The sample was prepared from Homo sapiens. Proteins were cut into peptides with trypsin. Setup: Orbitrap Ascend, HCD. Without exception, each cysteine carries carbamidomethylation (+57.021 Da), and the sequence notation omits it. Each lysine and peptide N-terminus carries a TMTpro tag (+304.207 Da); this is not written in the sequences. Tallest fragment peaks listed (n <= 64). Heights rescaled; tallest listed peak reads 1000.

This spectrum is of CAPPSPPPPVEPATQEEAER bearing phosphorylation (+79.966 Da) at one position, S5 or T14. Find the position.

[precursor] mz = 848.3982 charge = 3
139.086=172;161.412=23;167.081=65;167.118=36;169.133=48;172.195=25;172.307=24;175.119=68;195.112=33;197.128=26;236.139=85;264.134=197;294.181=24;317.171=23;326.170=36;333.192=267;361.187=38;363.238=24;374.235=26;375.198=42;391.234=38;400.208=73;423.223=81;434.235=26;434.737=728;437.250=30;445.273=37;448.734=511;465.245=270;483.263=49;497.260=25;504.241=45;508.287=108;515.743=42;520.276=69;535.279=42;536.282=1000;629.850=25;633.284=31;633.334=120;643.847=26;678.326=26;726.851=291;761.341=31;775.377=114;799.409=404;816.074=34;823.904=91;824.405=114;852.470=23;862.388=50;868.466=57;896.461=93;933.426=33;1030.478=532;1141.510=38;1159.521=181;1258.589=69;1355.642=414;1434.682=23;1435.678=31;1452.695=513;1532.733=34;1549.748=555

S5 bears the modification, and the peptide is CAPPS(+79.97)PPPPVEPATQEEAER. Take y9+ at 1030.478, y13+ at 1452.695 and y14+ at 1549.748: this evidence fits S5 and not T14.

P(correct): 99%
Peaks accounted for: 536.282 b2+; 1549.748 y14+; 1030.478 y9+; 1452.695 y13+; 1355.642 y12+; 799.409 b5-H3PO4+; 726.851 y13++; 465.245 b1+; 1159.521 y10+; 633.334 b3+; 824.405 y15++ isotope; 775.377 y14++; 508.287 a2+; 896.461 b6-H3PO4+; 823.904 y15++; 423.223 int. PPVE; 1258.589 y11+; 520.276 int. PPPVE; 175.119 y1+; 862.388 y7+; 169.133 int. PV-CO; 504.241 y4+; 515.743 y9++; 375.198 y3+; 1141.510 y10-H2O+; 391.234 int. PPPV; 167.118 int. PP-CO; 326.170 int. PVE; 1532.733 y14-NH3+; 933.426 y8+; 195.112 int. PP; 761.341 y6+; 1435.678 y13-NH3+; 633.284 y5+; 437.250 a1+; 197.128 int. PV; 678.326 y12++; 294.181 int. PPV; 1434.682 y13-H2O+